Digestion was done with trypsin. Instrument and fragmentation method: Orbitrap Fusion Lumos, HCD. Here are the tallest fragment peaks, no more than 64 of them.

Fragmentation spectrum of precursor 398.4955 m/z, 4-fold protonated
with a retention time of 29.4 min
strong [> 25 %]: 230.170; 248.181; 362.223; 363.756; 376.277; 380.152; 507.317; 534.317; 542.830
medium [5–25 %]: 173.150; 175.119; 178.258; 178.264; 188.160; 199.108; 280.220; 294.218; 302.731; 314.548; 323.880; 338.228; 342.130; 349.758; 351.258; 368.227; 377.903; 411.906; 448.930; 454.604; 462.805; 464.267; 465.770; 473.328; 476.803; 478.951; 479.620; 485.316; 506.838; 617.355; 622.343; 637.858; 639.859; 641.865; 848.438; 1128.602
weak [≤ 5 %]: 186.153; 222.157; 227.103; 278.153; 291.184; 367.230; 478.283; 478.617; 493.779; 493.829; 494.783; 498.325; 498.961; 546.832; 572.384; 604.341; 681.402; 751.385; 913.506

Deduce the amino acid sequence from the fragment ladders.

Neutral mass 1589.953 Da (precursor m/z 398.4955, 4+).

Here is the y series, read from the C-terminus and starting from water plus a proton (19.018):
y1 376.277: +357.259 = K(+229.16)
y2 507.317: +131.040 = M
y3 622.343: +115.026 = D
y4 751.385: +129.042 = E
y5 848.438: +97.053 = P
The last y ion falls 742.52 short of MH+, which corresponds to a gap that may be K(+229.16) + R, after taking off the terminal +229.16 (this step gives no order)

Together the steps give [gap 742.52]PEDMK[TMT6plex], with each open stretch written as its mass.

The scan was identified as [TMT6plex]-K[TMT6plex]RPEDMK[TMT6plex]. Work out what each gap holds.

742.52 Da is [TMT6plex]-K[TMT6plex]R, whose residues add up to 742.522.
Whole peptide: calculated 1589.953 Da, measured 1589.953.

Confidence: 99%
Ion assignments: 230.170 [tag ion]; 376.277 [y1]; 363.756 [b2-NH3^2+]; 507.317 [y2]; 534.317 [b5-NH3^2+]; 542.830 [b5^2+]; 362.223 [b5^3+]; 323.880 [b4^3+]; 622.343 [y3]; 476.803 [b4-NH3^2+]; 294.218 [b1^2+]; 848.438 [y5]; 485.316 [b4^2+]; 342.130 [internal-PED]; 751.385 [y4]